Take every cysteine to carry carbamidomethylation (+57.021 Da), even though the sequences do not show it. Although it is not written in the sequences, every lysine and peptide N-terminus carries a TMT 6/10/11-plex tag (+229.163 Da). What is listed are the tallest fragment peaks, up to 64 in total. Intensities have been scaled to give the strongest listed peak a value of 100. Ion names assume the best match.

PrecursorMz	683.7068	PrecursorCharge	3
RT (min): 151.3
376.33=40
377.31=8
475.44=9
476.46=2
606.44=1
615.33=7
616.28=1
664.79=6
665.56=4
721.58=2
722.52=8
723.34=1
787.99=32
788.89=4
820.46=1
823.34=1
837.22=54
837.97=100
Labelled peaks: y1 +K (376.33); y2 +V (475.44); y3 +M (606.44); b9 2+ (615.33); b10 2+ +V (664.79); b11 2+ +D (722.52); b12 2+ +M (787.99); b13 2+ +V (837.22); y1 13C (377.31); y2 13C (476.46)
Putative IDs:
#1 CGEDIALQIVDMVK 90%
PTMs: only the fixed ones
Elemental formula: C83[13C]8H155N19[15N]2O27S2
Monoisotopic mass: 2048.1052 Da
Backbone bonds with an ion: 5 of 13
Source protein: D-3-phosphoglycerate dehydrogenase (PHGDH, A0A671YUI3)
Position in protein: 295-308
Species: Sparus aurata
Observed mass: 2048.099 Da

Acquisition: Organism(s): Sparus aurata. Enzyme used for proteolysis: trypsin. Note that fragmentation was by CID. Fragments were measured at unit resolution, so match them within 0.5 m/z.